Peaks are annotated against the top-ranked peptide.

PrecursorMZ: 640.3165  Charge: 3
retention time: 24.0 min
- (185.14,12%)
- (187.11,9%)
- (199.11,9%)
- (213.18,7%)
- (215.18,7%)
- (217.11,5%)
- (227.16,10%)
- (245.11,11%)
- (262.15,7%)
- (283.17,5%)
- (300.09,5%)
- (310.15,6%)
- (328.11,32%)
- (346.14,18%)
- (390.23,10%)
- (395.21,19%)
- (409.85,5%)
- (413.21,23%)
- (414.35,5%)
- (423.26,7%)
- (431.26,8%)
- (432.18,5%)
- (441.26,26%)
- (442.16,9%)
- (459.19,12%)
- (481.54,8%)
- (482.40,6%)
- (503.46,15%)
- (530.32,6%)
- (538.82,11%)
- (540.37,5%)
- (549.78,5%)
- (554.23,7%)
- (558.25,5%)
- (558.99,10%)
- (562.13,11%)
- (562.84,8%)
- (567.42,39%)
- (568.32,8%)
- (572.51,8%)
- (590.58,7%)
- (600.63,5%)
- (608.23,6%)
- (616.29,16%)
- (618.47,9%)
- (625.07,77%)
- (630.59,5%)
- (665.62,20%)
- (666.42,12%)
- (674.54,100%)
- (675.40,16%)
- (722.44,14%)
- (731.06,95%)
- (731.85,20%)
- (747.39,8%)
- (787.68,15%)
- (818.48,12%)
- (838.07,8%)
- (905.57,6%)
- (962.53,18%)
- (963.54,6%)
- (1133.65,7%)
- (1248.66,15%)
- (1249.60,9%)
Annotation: {"262.15": "y2", "390.23": "y3", "503.46": "y4", "618.47": "y5", "747.39": "y6", "818.48": "y7", "409.85": "y7^2+", "905.57": "y8", "962.53": "y9", "538.82": "y10^2+", "1133.65": "y11", "567.42": "y11^2+", "1248.66": "y12", "625.07": "y12^2+", "674.54": "y13^2+", "731.06": "y14^2+", "787.68": "y15^2+", "838.07": "y16^2+", "245.11": "b2", "346.14": "b3", "459.19": "b4", "227.16": "b2-H2O", "328.11": "b3-H2O", "441.26": "b4-H2O", "554.23": "b5-H2O", "217.11": "a2", "431.26": "a4", "616.29": "y12-NH3^2+ or y12-H2O^2+", "442.16": "b4-H2O isotope", "963.54": "y9 isotope", "1249.60": "y12 isotope"}
Sequences that fit:
- EN[Deamidated]TIIVDGNGSAEDIKSR (0.95)
Formula: C78H131N23O33; Calculated monoisotopic mass: 1917.9280 Da; Error: -0.2 ppm; Bond coverage: 15 of 17; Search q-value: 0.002; Order not fixed by the main ion series: E1-N2, S17-R18

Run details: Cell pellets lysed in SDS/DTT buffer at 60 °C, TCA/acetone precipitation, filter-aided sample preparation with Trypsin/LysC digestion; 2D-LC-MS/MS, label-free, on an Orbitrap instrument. Sample details: organism: Ruminiclostridium cellulolyticum + Desulfovibrio vulgaris + Methanospirillum hungatei + Methanosaeta concilii; strain: H10 + Hildenborough + JF-1 + GP6; material: cells (quad-culture cell pellet); medium: modified VM medium with 10 g/L cellulose. Digest: trypsin. For these measurements the instrument was LTQ Orbitrap Elite and fragmentation was done by HCD. The fragment scans are low resolution (about ±0.5 m/z).